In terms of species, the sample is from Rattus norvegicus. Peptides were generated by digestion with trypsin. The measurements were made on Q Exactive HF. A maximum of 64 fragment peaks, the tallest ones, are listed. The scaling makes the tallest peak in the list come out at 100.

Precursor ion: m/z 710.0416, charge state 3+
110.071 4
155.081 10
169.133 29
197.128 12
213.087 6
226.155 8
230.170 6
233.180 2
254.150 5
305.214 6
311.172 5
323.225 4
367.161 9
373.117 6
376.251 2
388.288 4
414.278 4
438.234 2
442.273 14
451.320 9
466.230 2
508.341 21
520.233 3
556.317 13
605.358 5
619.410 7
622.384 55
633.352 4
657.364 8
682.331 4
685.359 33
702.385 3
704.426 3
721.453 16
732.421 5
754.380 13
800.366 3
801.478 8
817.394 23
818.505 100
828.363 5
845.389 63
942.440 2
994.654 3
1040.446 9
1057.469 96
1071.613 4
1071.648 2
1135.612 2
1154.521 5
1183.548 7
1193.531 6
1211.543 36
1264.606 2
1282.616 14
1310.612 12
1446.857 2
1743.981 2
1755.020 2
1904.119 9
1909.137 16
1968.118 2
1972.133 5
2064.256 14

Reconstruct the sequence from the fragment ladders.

Converting the precursor at m/z 710.0416 (3+) to neutral mass gives 2127.103 Da.

From a start of water plus a proton (19.018), the y ions read from the C-terminal end:
y1 451.320: +432.302 = K(+304.21)
y2 508.341: +57.021 = G
y3 622.384: +114.043 = N
y4 721.453: +99.069 = V
y5 818.505: +97.052 = P
y 1071.648: +253.143 = a gap, perhaps P + R
Subtract the last y ion from the whole peptide (MH+): 1056.46 = a gap, not read here

b series read N-terminus first; origin at a proton (1.007):
b1 442.273: +441.266 = H with the terminal +304.21
b2 556.317: +114.044 = N
b3 685.359: +129.042 = E
b4 845.389: +160.030 = C(+57.02)
b5 942.440: +97.051 = P
b6 1057.469: +115.029 = D
b7 1154.521: +97.052 = P
b8 1211.543: +57.022 = G
b9 1310.612: +99.069 = V

Match = [+304.2071]-HNEC[+57.0215]PDPGVPVNGK[+304.2071], mass (calc.) = 2127.103 Da.

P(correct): 0.99
Annotated peaks: y5 818.51; b6 1057.47; b4 845.39; y3 622.38; b8 1211.54; b3 685.36; int(VP-CO) 169.13; a4 817.39; y2 508.34; y4 721.45; a9 1282.62; b1 442.27; b2 556.32; b9 1310.61; int(VP) 197.13; int(PG) 155.08; y1 451.32; b6-NH3 1040.45; int(PDPG) 367.16; a3 657.36; y5-NH3 801.48; a8 1183.55; int(PD) 213.09; b8-H2O 1193.53; whole tag 305.21; int(C[+57.0215]PD) 373.12; b7 1154.52; y3-NH3 605.36; b4-NH3 828.36; int(PVN) 311.17; int(PGV) 254.15; a1 414.28; H immonium 110.07; y4-NH3 704.43; b6-H2O^2 520.23; y8 1071.65; b5 942.44; int(PDPGV) 466.23